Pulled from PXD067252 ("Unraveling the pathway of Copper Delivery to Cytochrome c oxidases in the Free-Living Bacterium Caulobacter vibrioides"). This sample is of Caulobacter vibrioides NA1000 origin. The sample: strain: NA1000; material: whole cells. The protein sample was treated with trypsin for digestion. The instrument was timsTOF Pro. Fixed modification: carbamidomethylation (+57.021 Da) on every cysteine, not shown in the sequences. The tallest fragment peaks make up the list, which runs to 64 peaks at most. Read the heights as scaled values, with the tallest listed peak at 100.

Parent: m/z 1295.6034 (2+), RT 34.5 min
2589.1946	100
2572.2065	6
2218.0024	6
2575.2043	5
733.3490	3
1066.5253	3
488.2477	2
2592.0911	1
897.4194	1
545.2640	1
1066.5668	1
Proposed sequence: TASLPADYYNTQAQGIYSTGPSER (confidence 60%)
Assignments: 488.2477 y4, 545.2640 y5, 733.3490 y7, 1066.5253 y10, 2218.0024 y20